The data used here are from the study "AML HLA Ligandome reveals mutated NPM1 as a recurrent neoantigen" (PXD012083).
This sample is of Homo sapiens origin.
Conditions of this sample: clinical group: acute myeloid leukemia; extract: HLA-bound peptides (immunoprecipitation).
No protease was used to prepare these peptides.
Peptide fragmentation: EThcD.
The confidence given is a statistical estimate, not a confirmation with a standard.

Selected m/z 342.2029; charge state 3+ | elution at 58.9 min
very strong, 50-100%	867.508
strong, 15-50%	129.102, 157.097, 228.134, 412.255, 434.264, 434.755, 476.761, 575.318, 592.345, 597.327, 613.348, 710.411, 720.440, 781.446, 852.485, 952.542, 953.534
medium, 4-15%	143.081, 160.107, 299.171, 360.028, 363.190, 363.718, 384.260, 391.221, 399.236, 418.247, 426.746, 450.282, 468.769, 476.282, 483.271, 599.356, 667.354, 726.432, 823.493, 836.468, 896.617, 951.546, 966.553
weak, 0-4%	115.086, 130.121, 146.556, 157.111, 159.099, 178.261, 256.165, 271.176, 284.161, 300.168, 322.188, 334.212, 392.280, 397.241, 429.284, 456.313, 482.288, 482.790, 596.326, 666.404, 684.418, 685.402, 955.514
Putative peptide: GVAALYKFR
Assignment confidence: confident
Modifications: none
Chemical formula: C49H77N13O11
Theoretical neutral mass: 1023.5866 Da
Precursor error: +0.3 ppm
Bond coverage: 8 of 8
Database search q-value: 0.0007
Measured neutral mass: 1023.587 Da
Order taken from the database: none
Ions assigned: 115.086 = AA-CO internal, 129.102 = a2, 143.081 = AA internal, 157.097 = b2, 159.099 = z1, 228.134 = b3, 256.165 = AAL internal, 271.176 = a4, 299.171 = b4, 322.188 = y2, 363.718 = y5^2, 384.260 = a5, 399.236 = y6^2, 412.255 = b5, 426.746 = z7^2, 429.284 = c5, 434.264 = z3, 434.755 = y7^2, 450.282 = y3, 476.282 = z8^2, 575.318 = b6, 592.345 = c6, 597.327 = z4, 613.348 = y4, 685.402 = b7-H2O, 710.411 = z5, 720.440 = c7, 726.432 = y5, 781.446 = z6, 852.485 = z7, 867.508 = c8, 951.546 = z8